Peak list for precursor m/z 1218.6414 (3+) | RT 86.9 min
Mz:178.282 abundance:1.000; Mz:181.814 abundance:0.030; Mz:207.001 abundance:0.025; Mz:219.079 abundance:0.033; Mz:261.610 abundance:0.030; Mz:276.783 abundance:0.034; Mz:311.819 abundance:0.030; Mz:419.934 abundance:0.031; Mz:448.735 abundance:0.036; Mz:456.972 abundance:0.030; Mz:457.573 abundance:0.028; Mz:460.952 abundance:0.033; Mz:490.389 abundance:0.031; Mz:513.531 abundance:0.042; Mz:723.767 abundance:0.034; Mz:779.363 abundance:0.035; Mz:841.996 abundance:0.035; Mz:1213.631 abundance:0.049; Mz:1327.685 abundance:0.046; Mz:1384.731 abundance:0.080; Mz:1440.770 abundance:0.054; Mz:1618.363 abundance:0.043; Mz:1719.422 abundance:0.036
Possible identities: {"AM(+15.99)LSGANILILDEPTNHLDLESITALNNGLISFK": 0.60}
Precursor neutral mass: 3652.902 Da
Peak identities: [(219.079, "b2"), (1213.631, "y22++"), (1327.685, "y24++"), (1440.770, "y26++"), (1618.363, "y30++")]

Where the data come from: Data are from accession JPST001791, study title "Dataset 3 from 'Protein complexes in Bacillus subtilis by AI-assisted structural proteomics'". Sample source (organism): Bacillus subtilis subsp. subtilis str. 168. In-cell crosslinking mass spectrometry with the cleavable crosslinker DSSO was used to map protein-protein interactions in Bacillus subtilis. For this dataset the soluble proteome of crosslinked cells was separated by protein size exclusion chromatography into pools, each digested, with crosslinked peptides enriched and fractionated by cation exchange and peptide size exclusion chromatography before LC-MS; results were used to validate AlphaFold-Multimer models. Experimental condition: strain: 168; material: cells, soluble proteome; treatment: in-cell crosslinking with DSSO; extract: crosslinked peptides enriched by cation exchange and size exclusion chromatography. Protease for the digest: trypsin. Analysis was carried out on Orbitrap Fusion Lumos.